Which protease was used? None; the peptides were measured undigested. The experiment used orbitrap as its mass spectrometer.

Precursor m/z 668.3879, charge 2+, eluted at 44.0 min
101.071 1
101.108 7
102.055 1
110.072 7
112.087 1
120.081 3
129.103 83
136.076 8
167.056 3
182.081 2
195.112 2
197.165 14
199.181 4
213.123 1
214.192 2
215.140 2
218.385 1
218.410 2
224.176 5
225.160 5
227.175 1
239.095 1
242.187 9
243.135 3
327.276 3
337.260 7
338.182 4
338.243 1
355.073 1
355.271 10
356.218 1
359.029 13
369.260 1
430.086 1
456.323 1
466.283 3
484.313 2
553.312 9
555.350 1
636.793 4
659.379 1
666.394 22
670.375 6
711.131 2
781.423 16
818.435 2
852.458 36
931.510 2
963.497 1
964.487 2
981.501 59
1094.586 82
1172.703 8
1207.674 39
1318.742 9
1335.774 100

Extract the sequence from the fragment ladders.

The precursor ion at m/z 668.3879 carries charge 2+, so its neutral mass is 1334.761 Da.

Reading the y ions from the C-terminus, with water plus a proton (19.018) as the start:
y1 182.081: +163.063 = Y
y2 338.182: +156.101 = R
y4 553.312: +215.130 = a mass that would fit K + S
y5 666.394: +113.082 = L/I
y6 781.423: +115.029 = D
y7 852.458: +71.035 = A
y8 981.501: +129.043 = E
y9 1094.586: +113.085 = L/I
y10 1207.674: +113.088 = L/I
Remaining mass between the last y ion and MH+: 128.09 = K

Start at 1.007 (a proton) and follow the b series from the N-terminus:
b2 242.187: +241.180 = a mass that would fit K + L/I
b3 355.271: +113.084 = L/I
b4 484.313: +129.042 = E
b5 555.350: +71.037 = A
b6 670.375: +115.025 = D

Putting the steps together: KLLEADL{215.130}RY. This is not a full sequence. L = Leu or Ile.

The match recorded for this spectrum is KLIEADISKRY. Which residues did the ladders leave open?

SK accounts for the 215.130 gap (calc. 215.127).
Calculated mass 1334.756 Da; observed 1334.761 Da.

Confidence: very strong
Matched peaks: y1 (182.081) | y2 (338.182) | y4 (553.312) | y5 (666.394) | y6 (781.423) | y7 (852.458) | y8 (981.501) | y9 (1094.586) | y10 (1207.674) | b2 (242.187) | b3 (355.271) | b4 (484.313) | b5 (555.350) | b6 (670.375) | y8-18 (963.497) | b2-18 (224.176) | b2-17 (225.160) | b3-18 (337.260) | b3-17 (338.243) | a1 (101.108) | a2 (214.192) | a3 (327.276) | p-18^2 (659.379) | int LI-28 (199.181) | int IE-28 (215.140) | int LI (227.175) | int IE (243.135) | int LIE (356.218) | E immonium (102.055) | R-17 immonium (112.087) | Y immonium (136.076)